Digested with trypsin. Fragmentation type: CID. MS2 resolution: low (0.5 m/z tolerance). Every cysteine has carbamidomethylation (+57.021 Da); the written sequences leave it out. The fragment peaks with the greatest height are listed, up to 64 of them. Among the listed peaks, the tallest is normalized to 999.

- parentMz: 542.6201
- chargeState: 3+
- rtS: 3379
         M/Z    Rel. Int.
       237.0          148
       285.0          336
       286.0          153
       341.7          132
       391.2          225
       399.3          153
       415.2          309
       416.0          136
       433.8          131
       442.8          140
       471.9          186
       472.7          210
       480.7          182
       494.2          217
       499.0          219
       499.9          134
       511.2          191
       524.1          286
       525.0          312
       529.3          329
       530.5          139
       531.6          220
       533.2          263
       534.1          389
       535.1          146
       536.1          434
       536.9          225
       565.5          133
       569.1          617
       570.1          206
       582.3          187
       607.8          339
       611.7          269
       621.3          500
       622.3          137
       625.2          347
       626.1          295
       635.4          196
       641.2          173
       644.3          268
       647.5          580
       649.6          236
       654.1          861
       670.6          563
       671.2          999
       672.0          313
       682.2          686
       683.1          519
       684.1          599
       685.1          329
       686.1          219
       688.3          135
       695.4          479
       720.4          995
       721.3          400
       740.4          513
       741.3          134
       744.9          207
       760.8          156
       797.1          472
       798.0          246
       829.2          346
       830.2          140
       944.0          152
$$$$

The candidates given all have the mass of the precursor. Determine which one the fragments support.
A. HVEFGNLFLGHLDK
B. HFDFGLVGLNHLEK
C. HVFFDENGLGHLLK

HVEFGNLFLGHLDK, listed as A.

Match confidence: 99%
Fragment annotation: y6 at 682.2, y5 at 569.1, b6 at 684.1, b13^2 at 740.4, y12^2 at 695.4, b7 at 797.1, y7 at 829.2, b9^2 at 529.3, b6 M+1 at 685.1, y7^2 at 415.2, b7 M+1 at 798.0, b8^2 at 472.7, y13^2 at 744.9, b7^2 at 399.3, b2 at 237.0, y7 M+1 at 830.2, y6^2 at 341.7